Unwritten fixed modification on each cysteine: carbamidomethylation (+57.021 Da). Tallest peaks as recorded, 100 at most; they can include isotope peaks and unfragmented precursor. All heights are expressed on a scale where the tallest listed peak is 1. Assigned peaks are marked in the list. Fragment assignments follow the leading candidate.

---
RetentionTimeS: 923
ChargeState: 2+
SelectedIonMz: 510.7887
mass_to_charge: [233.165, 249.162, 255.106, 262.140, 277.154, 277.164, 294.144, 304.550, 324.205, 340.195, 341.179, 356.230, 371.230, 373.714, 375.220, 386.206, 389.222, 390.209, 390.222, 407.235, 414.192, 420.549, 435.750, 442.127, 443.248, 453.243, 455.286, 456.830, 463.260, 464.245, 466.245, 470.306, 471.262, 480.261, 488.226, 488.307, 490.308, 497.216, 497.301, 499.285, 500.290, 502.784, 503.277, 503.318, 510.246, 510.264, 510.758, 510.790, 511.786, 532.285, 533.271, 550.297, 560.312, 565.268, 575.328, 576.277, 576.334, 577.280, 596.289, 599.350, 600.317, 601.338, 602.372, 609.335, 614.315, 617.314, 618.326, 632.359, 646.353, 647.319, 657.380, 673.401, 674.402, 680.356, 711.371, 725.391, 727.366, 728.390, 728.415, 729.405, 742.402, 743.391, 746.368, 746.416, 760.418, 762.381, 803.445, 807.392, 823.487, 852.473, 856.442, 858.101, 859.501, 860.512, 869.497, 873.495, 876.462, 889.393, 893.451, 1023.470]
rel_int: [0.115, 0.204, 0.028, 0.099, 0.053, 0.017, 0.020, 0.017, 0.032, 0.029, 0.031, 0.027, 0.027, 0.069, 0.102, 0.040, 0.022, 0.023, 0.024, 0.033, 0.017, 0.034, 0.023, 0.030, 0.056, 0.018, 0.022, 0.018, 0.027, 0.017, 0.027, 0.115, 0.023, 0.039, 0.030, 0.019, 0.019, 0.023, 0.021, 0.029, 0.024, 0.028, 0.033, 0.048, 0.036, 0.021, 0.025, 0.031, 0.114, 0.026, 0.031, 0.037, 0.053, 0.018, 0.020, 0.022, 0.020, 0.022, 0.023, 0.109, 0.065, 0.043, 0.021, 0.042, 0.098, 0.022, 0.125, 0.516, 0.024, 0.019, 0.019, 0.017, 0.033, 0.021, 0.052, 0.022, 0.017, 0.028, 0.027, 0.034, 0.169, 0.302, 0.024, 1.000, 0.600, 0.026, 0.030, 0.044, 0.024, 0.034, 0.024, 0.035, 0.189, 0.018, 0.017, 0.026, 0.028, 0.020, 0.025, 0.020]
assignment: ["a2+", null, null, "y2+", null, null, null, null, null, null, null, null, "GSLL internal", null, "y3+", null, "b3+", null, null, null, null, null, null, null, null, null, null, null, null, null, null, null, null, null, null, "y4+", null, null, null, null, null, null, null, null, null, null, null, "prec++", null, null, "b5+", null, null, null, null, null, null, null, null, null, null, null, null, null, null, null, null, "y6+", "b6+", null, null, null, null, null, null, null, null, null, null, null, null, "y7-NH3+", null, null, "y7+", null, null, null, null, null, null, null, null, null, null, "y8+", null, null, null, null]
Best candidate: FIQGSLLDK 99%
Mods: none
Formula: C47H77N11O14
Calculated monoisotopic mass: 1019.5651 Da
From protein: Large ribosomal subunit protein mL57 (MRPL15, P36523)
Location: 215-223
Protein's organism: Saccharomyces cerevisiae
Precursor neutral mass: 1019.563 Da

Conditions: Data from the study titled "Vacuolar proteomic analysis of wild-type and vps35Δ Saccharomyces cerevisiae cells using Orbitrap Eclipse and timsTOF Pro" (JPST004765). The biological source of the sample is Saccharomyces cerevisiae. Label-free proteomics of vacuoles isolated from wild-type and vps35Δ (retromer-deficient) Saccharomyces cerevisiae BY4741 cells harvested at stationary phase. The aim is to identify retromer cargoes that accumulate on vacuoles when retromer fails and that promote vacuolar membrane curvature linked to lipid droplet degradation. Vacuoles isolated from stationary-phase yeast cells; label-free LC-MS/MS acquired on Orbitrap Eclipse and timsTOF Pro for cross-validation. Conditions of this sample: strain: BY4741; material: isolated vacuoles; genotype: wild type; time: stationary phase. Enzyme: trypsin.